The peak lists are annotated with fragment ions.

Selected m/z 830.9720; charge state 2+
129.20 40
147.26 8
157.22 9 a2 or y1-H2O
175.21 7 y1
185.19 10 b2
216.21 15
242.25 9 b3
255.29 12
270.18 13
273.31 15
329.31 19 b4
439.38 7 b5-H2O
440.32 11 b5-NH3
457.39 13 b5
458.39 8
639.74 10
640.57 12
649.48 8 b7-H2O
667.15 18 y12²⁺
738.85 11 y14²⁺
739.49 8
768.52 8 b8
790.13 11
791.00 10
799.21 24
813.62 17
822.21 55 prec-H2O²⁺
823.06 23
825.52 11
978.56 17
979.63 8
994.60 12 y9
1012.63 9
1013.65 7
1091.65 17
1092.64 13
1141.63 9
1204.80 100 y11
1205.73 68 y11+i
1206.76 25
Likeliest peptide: AIGSKPLTAALNVYSR
Match confidence: confident
Other contenders: none
PTMs: none
Formula: C74H125N21O22
Calculated mass: 1659.9308 Da
Precursor mass error: -0.8 ppm
Share of listed intensity explained: 52%
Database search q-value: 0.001
Precursor neutral mass: 1659.929 Da
Cleavage: one end was not made by the enzyme

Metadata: The specimen is from Arabidopsis thaliana. Affinity purification-mass spectrometry was used to identify proteins interacting with the Arabidopsis histone H3K4 methyltransferase SDG2 and the COMPASS-like subunit S2Lb. Immunoprecipitates from myc-SDG2 and S2Lb-GFP expressing seedlings were compared with wild-type seedling controls across biological replicates. Conditions of this sample: material: seedlings; time: 10 days old. Proteolysis: trypsin. What were the spectra measured on? Orbitrap Fusion. Fragment m/z values are accurate only to about 0.5.